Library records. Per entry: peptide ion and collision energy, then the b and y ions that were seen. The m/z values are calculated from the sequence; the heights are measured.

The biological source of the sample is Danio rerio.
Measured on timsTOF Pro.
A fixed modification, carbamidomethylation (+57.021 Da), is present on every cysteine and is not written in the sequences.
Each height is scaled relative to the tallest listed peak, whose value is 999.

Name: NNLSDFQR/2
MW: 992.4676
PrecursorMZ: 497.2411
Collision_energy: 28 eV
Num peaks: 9
229.093 574 b2
303.178 459 y2
342.177 505 b3
429.209 448 b4
450.246 781 y3
565.273 448 y4
652.305 930 y5
765.389 999 y6
879.432 528 y7

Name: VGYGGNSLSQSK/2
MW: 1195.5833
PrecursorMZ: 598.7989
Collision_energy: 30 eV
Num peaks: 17
234.145 188 y2
320.160 111 b3
362.203 230 y3
377.182 207 b4
434.203 50 b5
449.235 659 y4
548.246 207 b6
562.320 520 y5
635.278 46 b7
649.352 253 y6
748.362 165 b8
763.394 230 y7
820.416 410 y8
877.437 999 y9
963.453 34 b10
1040.501 191 y10
1097.522 234 y11

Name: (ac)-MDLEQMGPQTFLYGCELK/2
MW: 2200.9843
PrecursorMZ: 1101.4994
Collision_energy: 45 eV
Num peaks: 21
260.197 177 y2
289.085 59 b2
389.239 132 y3
402.169 999 b3
531.212 109 b4
549.270 177 y4
606.292 981 y5
659.271 468 b5
769.355 50 y6
790.311 608 b6
847.332 41 b7
882.439 45 y7
1029.507 250 y8
1130.555 191 y9
1173.491 154 b10
1258.614 109 y10
1320.560 41 b11
1355.666 136 y11
1412.688 104 y12
1543.728 154 y13
1671.787 45 y14

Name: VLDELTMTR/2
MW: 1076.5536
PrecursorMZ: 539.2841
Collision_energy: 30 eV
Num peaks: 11
213.160 554 b2
276.167 565 y2
328.187 727 b3
407.207 500 y3
457.229 803 b4
508.255 815 y4
570.313 640 b5
621.339 521 y5
750.381 999 y6
865.408 206 y7
978.492 619 y8